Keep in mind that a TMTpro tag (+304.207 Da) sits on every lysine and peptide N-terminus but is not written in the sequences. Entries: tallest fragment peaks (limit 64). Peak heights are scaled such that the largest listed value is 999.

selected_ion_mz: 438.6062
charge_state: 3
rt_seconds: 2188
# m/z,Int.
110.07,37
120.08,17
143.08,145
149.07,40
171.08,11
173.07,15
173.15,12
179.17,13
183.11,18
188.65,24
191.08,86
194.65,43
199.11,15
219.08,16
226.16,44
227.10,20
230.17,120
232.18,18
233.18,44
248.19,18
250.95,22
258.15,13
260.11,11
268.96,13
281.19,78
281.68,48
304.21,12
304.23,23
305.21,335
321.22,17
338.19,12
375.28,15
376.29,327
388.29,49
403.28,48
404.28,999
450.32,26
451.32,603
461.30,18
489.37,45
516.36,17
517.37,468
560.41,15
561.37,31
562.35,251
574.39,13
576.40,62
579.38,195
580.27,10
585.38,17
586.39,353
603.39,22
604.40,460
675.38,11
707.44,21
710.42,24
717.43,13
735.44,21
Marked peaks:
y1 +K 451.32
y1^2 226.16
y3^2 +GV 304.21
y4 +C 710.42
b2 +LV 517.37
b3 +S 604.40
b3-H2O 586.39
a2 489.37
a3 576.40
internal CGV 260.11
cleaved tag 305.21
Rank 1: LVSCGVK (80%); VLSCGVK (5%)
The order of two neighbouring residues is in doubt.
Precursor neutral mass: 1312.797 Da

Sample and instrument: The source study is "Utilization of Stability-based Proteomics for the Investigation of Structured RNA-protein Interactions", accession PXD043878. Sampled organism(s): Homo sapiens. Recorded for this sample: strain: LNCaP; material: nuclear lysate. Proteolysis was carried out with trypsin. The instrument in this experiment was Orbitrap Exploris 480; ions were fragmented by HCD.